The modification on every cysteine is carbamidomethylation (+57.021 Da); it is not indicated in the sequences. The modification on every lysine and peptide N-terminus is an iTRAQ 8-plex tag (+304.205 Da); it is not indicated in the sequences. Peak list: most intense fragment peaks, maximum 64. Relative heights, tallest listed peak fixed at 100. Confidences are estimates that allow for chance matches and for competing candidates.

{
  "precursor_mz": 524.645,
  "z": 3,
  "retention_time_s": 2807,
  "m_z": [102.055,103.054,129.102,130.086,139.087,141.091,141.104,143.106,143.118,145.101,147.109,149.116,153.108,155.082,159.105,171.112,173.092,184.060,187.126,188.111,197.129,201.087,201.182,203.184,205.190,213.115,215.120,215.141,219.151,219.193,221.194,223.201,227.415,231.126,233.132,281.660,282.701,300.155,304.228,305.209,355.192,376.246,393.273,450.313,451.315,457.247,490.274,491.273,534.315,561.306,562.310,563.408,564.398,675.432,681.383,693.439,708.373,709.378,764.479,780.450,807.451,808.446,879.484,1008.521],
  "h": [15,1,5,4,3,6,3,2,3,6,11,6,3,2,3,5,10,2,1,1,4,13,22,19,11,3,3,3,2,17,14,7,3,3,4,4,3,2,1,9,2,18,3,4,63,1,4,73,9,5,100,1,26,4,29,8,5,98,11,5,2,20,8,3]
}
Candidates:
1. AN[+0.9840]AFVAELK	99%
Modified residues: deamidation on N2
Elemental formula: C58[13C]14H118N16[15N]2O20
Theoretical neutral mass: 1570.9180 Da
Matched intensity: 72%
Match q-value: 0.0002
Taxon: Capra hircus
Explained peaks:
562.310,b3
709.378,b4
491.273,b2
451.315,y1
681.383,a4
564.398,y2
808.446,b5
376.246,b1
102.055,E immonium
201.087,int(AE)
764.479,y4
173.092,int(AE-CO)
305.209,whole tag
534.315,a3
879.484,b6
693.439,y3
171.112,int(VA)
780.450,a5
675.432,y3-H2O
1008.521,b7
143.118,int(VA-CO)
282.701,y2²⁺
300.155,int(VAE)

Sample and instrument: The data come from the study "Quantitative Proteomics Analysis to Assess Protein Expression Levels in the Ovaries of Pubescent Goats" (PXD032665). This one is from Capra hircus. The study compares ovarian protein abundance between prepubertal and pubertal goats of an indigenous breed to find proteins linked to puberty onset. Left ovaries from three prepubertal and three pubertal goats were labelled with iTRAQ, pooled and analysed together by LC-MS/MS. The sample: strain: Anhui white goat; material: ovary; itraq mix: prepubertal and pubertal ovaries. The peptides come from proteins digested with trypsin. The mass spectrometer was Q Exactive HF.